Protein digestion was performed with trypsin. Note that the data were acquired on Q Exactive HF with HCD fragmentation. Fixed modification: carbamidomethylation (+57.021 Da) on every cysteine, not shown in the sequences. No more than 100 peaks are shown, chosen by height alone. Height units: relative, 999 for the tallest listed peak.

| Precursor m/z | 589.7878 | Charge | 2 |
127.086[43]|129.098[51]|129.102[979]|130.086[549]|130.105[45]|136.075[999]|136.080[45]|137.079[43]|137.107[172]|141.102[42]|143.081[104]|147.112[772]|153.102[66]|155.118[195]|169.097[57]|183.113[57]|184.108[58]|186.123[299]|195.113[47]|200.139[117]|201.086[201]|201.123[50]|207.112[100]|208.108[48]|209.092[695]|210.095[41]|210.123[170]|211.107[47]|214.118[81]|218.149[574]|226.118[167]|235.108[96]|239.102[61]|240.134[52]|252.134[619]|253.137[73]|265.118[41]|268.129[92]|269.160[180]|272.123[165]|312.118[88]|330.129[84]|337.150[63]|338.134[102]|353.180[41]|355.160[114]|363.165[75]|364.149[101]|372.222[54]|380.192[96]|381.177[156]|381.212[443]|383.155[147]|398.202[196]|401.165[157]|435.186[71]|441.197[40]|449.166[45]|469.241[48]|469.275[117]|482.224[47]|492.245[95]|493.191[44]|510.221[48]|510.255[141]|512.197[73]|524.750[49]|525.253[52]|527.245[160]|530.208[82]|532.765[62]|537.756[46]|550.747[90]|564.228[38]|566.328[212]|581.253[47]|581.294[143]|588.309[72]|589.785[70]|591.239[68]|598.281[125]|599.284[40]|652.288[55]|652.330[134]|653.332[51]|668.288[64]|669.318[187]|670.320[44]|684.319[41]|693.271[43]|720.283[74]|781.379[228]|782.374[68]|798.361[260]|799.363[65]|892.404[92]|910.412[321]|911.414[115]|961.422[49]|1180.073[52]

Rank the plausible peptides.
1. [Delta:H(2)C(2)]-NKEEAAEYAK: 90%

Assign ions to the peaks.
129.102 = y1-H2O, 130.086 = y1-NH3, 130.105 = y1-H2O isotope, 136.075 = immonium Y, 137.079 = immonium Y isotope, 143.081 = internal-AA, 147.112 = y1, 200.139 = y2-H2O, 201.086 = internal-EA, 201.123 = y2-NH3, 207.112 = internal-YA-CO, 218.149 = y2, 235.108 = internal-YA, 252.134 = b2-NH3, 253.137 = b2-NH3 isotope, 269.160 = b2, 272.123 = internal-EAA, 312.118 = internal-EEA-H2O, 330.129 = internal-EEA, 364.149 = internal-AEY, 380.192 = b3-H2O, 381.177 = b3-NH3, 381.212 = y3, 398.202 = b3, 401.165 = internal-EEAA, 435.186 = internal-AAEY, 492.245 = y4-H2O, 510.221 = b4-NH3, 510.255 = y4, 527.245 = b4, 581.253 = b5-NH3, 581.294 = y5, 589.785 = prec++, 598.281 = b5, 599.284 = b5 isotope, 652.288 = b6-NH3, 652.330 = y6, 653.332 = y6 isotope, 669.318 = b6, 670.320 = b6 isotope, 798.361 = b7, 799.363 = b7 isotope, 892.404 = y8-H2O, 910.412 = y8, 911.414 = y8 isotope, 961.422 = b8

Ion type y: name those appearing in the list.
y1, y2, y3, y4, y5, y6 and y8.

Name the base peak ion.
Assignment for m/z 136.075: immonium Y, i.e. the immonium ion of tyrosine.

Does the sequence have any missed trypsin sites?
1 (after K2).